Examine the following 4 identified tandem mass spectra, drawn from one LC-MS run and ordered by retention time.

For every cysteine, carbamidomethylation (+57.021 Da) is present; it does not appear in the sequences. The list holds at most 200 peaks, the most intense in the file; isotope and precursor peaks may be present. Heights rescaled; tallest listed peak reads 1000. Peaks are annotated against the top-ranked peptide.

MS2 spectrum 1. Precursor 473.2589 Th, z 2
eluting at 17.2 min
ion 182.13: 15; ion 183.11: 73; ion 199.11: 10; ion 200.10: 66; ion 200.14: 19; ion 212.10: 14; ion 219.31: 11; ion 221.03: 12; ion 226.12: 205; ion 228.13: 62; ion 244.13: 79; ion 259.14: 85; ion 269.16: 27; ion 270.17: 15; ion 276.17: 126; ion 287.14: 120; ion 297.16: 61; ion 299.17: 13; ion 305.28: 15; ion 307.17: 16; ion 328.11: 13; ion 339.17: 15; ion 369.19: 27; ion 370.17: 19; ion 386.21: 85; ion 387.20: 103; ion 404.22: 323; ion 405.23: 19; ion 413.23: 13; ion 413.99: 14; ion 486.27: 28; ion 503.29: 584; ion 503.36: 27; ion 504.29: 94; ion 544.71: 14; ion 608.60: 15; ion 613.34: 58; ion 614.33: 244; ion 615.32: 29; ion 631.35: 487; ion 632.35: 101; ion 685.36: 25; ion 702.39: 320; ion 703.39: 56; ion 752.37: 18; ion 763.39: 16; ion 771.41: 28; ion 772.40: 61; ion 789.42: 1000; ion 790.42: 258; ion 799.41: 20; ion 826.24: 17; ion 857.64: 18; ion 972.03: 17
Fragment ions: 789.42 = y7+ | 503.29 = y4+ | 631.35 = y5+ | 404.22 = y3+ | 702.39 = y6+ | 790.42 = y7+ 13C | 614.33 = y5-NH3+ | 226.12 = b3-H2O+ | 276.17 = y2+ | 287.14 = int SAQ | 387.20 = y3-NH3+ | 632.35 = y5+ 13C | 504.29 = y4+ 13C | 259.14 = y2-NH3+ | 244.13 = b3+ | 200.10 = int AQ | 228.13 = int QV | 772.40 = y7-NH3+ | 297.16 = b4-H2O+ | 613.34 = y5-H2O+ | 703.39 = y6+ 13C | 486.27 = y4-NH3+ | 771.41 = b8+ | 685.36 = y6-NH3+ | 405.23 = y3+ 13C | 200.14 = int QV-CO | 307.17 = y5-H2O++
First choice: GVSAQVQTR (0.99)
Formula: C38H68N14O14
Intensity explained: 89%
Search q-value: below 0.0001
Source protein: Uncharacterized protein (LMXM_23_0080, E9AW08)

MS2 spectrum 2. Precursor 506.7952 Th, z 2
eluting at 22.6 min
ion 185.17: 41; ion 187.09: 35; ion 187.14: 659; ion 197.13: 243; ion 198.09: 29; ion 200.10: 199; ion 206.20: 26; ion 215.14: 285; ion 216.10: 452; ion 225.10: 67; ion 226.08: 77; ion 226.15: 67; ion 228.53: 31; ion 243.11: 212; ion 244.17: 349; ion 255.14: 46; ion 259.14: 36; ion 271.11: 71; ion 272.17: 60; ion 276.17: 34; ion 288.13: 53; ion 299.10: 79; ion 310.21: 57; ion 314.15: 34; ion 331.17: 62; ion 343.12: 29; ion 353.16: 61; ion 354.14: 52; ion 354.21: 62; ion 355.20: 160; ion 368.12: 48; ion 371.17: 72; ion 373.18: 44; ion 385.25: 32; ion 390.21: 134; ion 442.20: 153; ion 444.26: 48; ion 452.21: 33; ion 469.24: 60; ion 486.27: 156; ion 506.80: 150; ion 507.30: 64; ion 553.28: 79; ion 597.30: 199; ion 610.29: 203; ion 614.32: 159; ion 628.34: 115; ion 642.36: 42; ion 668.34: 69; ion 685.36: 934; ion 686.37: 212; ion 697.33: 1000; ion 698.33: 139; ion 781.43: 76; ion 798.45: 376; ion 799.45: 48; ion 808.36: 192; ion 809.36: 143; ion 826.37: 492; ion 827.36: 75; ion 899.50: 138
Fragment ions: 685.36 = y6+ | 187.14 = a2+ | 798.45 = y7+ | 244.17 = y2+ | 215.14 = b2+ | 197.13 = b2-H2O+ | 243.11 = int QN | 686.37 = y6+ 13C | 597.30 = y5-NH3+ | 200.10 = int AQ | 355.20 = y3-NH3+ | 614.32 = y5+ | 486.27 = y4+ | 442.20 = int AQNQ | 899.50 = y8+ | 371.17 = int QNQ | 668.34 = y6-NH3+ | 226.15 = y2-H2O+ | 354.21 = y3-H2O+ | 469.24 = y4-NH3+ | 310.21 = b3-H2O+ | 799.45 = y7+ 13C | 314.15 = int AQN
First choice: LTIAQNQPK (0.99)
Formula: C44H77N13O14
Intensity explained: 52%
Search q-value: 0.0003
Source protein: EF-hand domain-containing protein (LMXM_19_0340, E9ARY6)

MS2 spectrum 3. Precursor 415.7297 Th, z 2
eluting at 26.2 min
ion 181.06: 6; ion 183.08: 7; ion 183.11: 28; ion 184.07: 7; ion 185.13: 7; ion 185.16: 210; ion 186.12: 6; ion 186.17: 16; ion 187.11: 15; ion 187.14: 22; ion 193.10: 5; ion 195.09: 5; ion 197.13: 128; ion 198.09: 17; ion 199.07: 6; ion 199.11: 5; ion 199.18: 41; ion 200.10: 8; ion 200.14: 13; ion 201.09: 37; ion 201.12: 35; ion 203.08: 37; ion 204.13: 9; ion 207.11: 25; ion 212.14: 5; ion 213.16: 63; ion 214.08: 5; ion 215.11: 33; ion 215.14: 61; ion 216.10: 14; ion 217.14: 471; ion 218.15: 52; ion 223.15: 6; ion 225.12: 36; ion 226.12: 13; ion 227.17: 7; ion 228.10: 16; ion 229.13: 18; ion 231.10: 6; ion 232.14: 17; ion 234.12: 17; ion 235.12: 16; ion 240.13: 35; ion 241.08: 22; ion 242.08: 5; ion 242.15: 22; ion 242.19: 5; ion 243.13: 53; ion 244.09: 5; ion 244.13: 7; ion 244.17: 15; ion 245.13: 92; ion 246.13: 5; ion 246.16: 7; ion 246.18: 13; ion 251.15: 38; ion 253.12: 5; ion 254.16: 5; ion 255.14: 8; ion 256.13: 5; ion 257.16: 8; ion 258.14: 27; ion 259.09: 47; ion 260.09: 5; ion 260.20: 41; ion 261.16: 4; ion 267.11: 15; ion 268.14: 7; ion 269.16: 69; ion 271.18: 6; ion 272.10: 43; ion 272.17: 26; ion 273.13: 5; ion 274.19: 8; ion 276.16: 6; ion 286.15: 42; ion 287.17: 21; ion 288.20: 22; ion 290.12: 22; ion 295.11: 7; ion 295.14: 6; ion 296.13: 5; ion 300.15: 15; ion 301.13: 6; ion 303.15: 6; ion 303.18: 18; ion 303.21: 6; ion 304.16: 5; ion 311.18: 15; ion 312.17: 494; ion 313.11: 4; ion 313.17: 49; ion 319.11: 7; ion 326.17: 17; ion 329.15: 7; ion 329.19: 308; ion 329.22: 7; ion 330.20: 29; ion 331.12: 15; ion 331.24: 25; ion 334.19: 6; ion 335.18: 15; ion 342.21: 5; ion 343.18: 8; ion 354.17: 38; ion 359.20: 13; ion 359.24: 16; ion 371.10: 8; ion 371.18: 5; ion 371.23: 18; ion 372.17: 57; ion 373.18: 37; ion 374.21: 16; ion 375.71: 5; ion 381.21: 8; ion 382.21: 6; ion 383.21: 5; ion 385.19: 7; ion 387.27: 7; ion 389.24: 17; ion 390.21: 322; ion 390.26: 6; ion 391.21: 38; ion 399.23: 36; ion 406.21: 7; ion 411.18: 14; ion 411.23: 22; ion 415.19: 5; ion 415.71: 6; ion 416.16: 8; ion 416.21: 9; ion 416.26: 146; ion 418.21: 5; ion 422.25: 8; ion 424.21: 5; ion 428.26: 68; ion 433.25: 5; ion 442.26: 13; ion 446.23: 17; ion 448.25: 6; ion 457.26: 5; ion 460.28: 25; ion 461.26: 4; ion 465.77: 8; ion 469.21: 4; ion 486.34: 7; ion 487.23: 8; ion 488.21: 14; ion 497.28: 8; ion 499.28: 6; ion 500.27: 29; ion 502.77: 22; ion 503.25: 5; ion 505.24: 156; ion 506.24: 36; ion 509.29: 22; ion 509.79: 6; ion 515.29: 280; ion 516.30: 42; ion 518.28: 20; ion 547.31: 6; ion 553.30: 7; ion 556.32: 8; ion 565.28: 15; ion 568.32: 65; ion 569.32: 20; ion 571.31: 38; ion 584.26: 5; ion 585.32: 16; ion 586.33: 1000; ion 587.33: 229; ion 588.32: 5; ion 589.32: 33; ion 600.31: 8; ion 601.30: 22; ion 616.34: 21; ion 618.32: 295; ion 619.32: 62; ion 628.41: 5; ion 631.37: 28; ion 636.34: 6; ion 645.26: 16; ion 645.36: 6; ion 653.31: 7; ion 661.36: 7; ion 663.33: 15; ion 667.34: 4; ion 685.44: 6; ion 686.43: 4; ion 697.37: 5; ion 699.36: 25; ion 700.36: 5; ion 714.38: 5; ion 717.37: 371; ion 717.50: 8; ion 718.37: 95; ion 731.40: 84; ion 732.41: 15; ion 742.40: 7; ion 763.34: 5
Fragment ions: 586.33 = y6+ | 312.17 = y3-NH3+ | 217.14 = a2+ | 717.37 = y7+ | 329.19 = y3+ | 515.29 = y5+ | 587.33 = y6+ 13C | 197.13 = int VP | 718.37 = y7+ 13C | 245.13 = b2+ | 428.26 = y4+ | 568.32 = y6-H2O+ | 313.17 = y3-NH3+ 13C | 272.10 = int MAS-H2O | 516.30 = y5+ 13C | 203.08 = int MA | 240.13 = int ASV-H2O | 215.11 = y2-NH3+ | 330.20 = y3+ 13C | 258.14 = int ASV | 699.36 = y7-H2O+ | 290.12 = int MAS | 411.23 = y4-NH3+ | 569.32 = y6-H2O+ 13C | 232.14 = y2+ | 187.11 = int SV | 311.18 = y3-H2O+ | 497.28 = y5-H2O+ | 246.13 = b2+ 13C | 700.36 = y7-H2O+ 13C
First choice: IMASVPGR (0.99)
Formula: C35H63N11O10S
Intensity explained: 53%
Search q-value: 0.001
Source protein: Acetyl-CoA carboxylase (LMXM_30_2970, E9B297)

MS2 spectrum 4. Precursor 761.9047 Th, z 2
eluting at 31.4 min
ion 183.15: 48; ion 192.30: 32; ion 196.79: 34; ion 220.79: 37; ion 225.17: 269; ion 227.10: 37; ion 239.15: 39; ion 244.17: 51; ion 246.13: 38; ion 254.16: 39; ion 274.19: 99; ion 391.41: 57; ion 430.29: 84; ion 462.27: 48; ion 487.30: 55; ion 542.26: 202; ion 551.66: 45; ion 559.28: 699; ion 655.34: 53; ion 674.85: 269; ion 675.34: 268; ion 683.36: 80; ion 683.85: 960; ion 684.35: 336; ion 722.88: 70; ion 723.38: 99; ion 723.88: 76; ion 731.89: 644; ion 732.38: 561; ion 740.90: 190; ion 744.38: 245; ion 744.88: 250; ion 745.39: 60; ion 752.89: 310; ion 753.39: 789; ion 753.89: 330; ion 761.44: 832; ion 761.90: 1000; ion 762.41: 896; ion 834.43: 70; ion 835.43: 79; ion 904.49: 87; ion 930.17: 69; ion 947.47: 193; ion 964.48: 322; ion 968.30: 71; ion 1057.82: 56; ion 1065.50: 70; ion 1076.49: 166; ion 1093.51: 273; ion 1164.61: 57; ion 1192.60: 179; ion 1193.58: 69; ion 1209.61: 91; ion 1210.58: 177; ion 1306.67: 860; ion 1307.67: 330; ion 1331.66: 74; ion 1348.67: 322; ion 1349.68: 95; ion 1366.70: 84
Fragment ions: 761.90 = parent++ | 683.85 = y11++ | 753.39 = parent-NH3++ | 559.28 = b5+ | 684.35 = y11++ 13C | 753.89 = parent-NH3++ 13C | 1348.67 = b11+ | 964.48 = b8+ | 752.89 = parent-H2O++ | 1093.51 = b9+ | 674.85 = b11++ | 675.34 = b11++ 13C | 542.26 = b5-NH3+ | 1192.60 = b10+ | 1076.49 = b9-NH3+ | 1349.68 = b11+ 13C | 430.29 = y3+ | 1366.70 = y11+ | 835.43 = b7+ | 1331.66 = b11-NH3+ | 655.34 = b6-NH3+
First choice: RISSDIYEEVRR (0.99)
Formula: C64H107N21O22
Intensity explained: 49%
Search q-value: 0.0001
Source protein: Histone H4 (LMXM_25_2450, E9ASB9)

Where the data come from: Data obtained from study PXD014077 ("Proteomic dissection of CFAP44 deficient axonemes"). The analysed material came from Leishmania mexicana MHOM/GT/2001/U1103. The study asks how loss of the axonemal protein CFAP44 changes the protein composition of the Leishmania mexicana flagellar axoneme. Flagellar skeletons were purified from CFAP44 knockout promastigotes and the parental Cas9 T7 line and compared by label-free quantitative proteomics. Recorded for this sample: strain: MHOM/GT/2001/U1103 Cas9 T7; material: flagellar skeletons (axonemes) of promastigotes; genotype: parental (Cas9 T7); extract: detergent- and salt-insoluble flagellar skeleton fraction. Digestion of the proteins employed trypsin. Data were collected with HCD fragmentation on Q Exactive.